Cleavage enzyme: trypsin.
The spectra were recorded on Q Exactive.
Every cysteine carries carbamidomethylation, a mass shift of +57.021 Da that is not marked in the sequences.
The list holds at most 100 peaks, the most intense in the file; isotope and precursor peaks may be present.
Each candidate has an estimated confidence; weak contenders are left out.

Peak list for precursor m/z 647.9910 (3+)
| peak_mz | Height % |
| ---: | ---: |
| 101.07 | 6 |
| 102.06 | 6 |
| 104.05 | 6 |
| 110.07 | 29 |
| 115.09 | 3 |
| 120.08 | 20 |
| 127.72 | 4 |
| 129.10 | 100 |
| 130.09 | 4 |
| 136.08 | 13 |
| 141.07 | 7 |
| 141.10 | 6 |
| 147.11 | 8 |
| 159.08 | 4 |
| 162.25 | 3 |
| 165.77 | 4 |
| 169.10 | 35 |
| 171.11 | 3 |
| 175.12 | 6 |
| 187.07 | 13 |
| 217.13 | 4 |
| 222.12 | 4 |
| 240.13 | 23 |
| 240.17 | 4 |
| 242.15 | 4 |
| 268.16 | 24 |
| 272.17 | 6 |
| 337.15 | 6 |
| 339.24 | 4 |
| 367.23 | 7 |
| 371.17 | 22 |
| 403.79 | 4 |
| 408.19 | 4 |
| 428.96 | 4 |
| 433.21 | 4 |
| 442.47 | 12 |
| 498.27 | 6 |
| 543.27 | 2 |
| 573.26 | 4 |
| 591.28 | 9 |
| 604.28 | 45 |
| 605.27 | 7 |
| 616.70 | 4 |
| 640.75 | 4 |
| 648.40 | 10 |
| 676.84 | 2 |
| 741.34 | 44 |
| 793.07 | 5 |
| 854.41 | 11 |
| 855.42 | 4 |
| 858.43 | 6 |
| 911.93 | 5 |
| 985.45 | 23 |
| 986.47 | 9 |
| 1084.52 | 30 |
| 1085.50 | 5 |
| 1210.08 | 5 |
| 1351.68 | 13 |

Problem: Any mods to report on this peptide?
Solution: None.

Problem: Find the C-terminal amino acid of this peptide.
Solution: R = arginine.

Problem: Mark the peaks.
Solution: [(175.12, "y1 +R"), (433.21, "y4 +GSN"), (604.28, "y6 +GN"), (741.34, "y7 +H"), (371.17, "y7^2+"), (854.41, "y8 +L"), (985.45, "y9 +M"), (1084.52, "y10 +V"), (1351.68, "y13 +PAV"), (187.07, "b2 +AD"), (591.28, "b5 +EKF"), (858.43, "b8 +PAV"), (573.26, "b5-H2O"), (159.08, "a2"), (141.10, "PA-CO internal"), (169.10, "PA internal"), (171.11, "AV internal"), (268.16, "PAV internal"), (367.23, "PAVV internal"), (102.06, "imm. E"), (104.05, "imm. M"), (110.07, "imm. H"), (120.08, "imm. F"), (855.42, "y8 13C")]

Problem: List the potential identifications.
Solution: ADEKFPAVVMLHGNGSNR - high

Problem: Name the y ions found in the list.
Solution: y1, y4, y6, y7, y8, y9, y10 and y13.

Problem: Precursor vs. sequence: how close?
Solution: That is an error of -0.8 ppm, since the calculated m/z is 647.9915.

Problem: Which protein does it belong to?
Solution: Peptidase S9 prolyl oligopeptidase catalytic domain-containing protein (HMPREF9195_01366, A0AA87NQJ8, Treponema medium), residues 54 to 71.